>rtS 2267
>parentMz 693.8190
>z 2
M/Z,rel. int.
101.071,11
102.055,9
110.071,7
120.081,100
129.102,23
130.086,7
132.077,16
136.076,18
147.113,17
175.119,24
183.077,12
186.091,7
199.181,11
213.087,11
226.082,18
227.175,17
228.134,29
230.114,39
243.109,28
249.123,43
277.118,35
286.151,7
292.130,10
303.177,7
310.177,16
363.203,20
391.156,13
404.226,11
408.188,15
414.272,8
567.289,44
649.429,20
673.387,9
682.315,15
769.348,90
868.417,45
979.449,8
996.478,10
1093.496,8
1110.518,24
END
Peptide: FENQVSDYTQR [99%]
Modified residues: none; Formula: C59H87N17O22; Precursor error: +1.6 ppm; Intensity explained: 70%; Bond coverage: 9 of 10; From protein: phosphatidate phosphatase (Lpin, Q8SXP0); Position in protein: 165-175; Protein's organism: Drosophila melanogaster; Measured neutral mass: 1385.623 Da
Peak annotations:
| m/z | ion |
|---|---|
| 120.08 | imm(F) |
| 769.35 | y6 |
| 868.42 | y7 |
| 567.29 | y4 |
| 249.12 | a2 |
| 230.11 | int TQ |
| 277.12 | b2 |
| 228.13 | int QV |
| 243.11 | int NQ |
| 175.12 | y1 |
| 1110.52 | y9 |
| 136.08 | imm(Y) |
| 682.32 | y5 |
| 404.23 | y3 |
| 101.07 | imm(Q) |
| 996.48 | y8 |
| 102.06 | imm(E) |
| 979.45 | y8-NH3 |
| 1093.50 | y9-NH3 |
| 303.18 | y2 |
| 286.15 | y2-NH3 |

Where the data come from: Species sampled: Drosophila melanogaster. Cleavage enzyme: trypsin. Instrument: Q Exactive (fragmentation by HCD).